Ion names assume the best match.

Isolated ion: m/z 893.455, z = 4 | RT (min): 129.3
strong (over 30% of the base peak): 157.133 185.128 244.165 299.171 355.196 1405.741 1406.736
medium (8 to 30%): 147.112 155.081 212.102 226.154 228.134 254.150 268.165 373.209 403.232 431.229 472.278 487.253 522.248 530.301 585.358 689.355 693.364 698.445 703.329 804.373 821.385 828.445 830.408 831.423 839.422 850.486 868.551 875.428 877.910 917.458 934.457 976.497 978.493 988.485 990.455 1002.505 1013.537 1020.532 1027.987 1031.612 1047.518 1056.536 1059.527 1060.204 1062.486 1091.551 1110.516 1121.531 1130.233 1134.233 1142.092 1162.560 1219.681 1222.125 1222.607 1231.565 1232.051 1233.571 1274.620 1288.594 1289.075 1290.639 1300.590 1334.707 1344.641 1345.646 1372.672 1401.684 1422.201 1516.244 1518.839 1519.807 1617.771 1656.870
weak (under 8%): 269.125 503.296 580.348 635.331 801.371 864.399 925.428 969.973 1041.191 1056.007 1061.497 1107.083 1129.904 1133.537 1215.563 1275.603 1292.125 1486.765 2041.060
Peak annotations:
ion	m/z
y1	147.112
y2	244.165
y3	373.209
y4	472.278
y5	585.358
y6	698.445
y8	868.551
y9	1031.612
y11	1219.681
y12	1334.707
y13	1405.741
y14	1518.839
y19++	1020.532
y22++	1142.092
y23++	1222.125
y24++	1290.639
y27+++	1002.505
y30+++	1091.551
b2	185.128
b3	299.171
b11	1288.594
y2-H2O	226.154
y3-H2O	355.196
a2	157.133
int(PG)	155.081
int(NP)	212.102
int(LN)	228.134
int(PVG)	254.150
int(PGL)	268.165
int(NPG)	269.125
int(PGLY)	431.229
int(PVGMH)	522.248
int(PGLYV)	530.301
int(PVGMHI)	635.331
int(PGLYVY)	693.364
y13 isotope	1406.736
Candidate sequences:
- ALNPGLYVYHC(cam)ATAPVGMHIAN(deam)GMYGLILVEPK	0.98
Mods: carbamidomethylation on C11 and deamidation on N22
Formula: C163H252N40O44S3
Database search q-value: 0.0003
Order not shown by the fragments: A1-L2, P4-L6, Y7-Y9, A12-A14, P15-H19, G23-M24, G26-L27

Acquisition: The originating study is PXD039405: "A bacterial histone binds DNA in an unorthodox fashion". The sample: organism: Bdellovibrio bacteriovorus; material: cells; extract: whole cell extract; method: Q Exactive, HCD, 120 min gradient. The digest was prepared with trypsin. Fragmentation was carried out by HCD.